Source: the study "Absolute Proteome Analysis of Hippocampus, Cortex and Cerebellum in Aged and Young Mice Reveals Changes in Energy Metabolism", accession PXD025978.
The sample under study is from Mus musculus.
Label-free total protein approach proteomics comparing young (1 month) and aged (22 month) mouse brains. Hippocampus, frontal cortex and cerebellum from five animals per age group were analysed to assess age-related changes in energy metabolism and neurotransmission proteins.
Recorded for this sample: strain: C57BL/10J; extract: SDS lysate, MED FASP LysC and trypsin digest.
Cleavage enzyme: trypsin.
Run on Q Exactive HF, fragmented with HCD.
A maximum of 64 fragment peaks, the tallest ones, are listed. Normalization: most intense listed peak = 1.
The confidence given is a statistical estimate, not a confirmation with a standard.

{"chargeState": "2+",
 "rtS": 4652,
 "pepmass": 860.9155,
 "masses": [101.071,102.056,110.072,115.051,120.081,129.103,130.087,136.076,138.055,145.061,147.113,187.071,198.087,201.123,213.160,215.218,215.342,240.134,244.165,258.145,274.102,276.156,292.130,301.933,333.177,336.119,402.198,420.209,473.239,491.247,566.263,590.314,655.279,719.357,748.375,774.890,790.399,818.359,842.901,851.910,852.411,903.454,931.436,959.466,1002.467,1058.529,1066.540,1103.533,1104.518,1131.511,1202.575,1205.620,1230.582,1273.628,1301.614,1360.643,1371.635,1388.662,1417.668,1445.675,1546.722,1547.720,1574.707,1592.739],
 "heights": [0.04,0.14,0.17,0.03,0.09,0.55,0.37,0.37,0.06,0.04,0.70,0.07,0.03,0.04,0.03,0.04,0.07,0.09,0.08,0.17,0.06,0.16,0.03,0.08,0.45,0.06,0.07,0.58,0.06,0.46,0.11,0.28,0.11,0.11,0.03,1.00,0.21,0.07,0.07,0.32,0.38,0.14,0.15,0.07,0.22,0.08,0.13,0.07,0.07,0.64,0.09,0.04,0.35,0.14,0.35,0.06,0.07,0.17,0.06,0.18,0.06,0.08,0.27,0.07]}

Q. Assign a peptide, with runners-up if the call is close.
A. GDYYRYLAEVASGEK (confident, 99%)

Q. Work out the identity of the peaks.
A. imm. E (102.056); y1-H2O (129.103); y1-NH3 (130.087); imm. Y (136.076); a2 (145.061); y1 (147.113); int GE (187.071); y2-H2O (258.145); int SGE (274.102); y2 (276.156); y3 (333.177); b3 (336.119); y4-H2O (402.198); y4 (420.209); y5-H2O (473.239); y5 (491.247); b9(2+) (566.263); y6 (590.314); b5 (655.279); y7 (719.357); y13(2+) (774.890); y8 (790.399); b6 (818.359); precursor-H2O(2+) (851.910); precursor-NH3(2+) (852.411); b7 (931.436); b8 (1002.467); y10 (1066.540); b9 (1131.511); y11-NH3 (1205.620); b10 (1230.582); a11 (1273.628); b11 (1301.614); b12-NH3 (1371.635); b12 (1388.662); a13 (1417.668); b13 (1445.675); a14 (1546.722); a14 iso1 (1547.720); b14 (1574.707)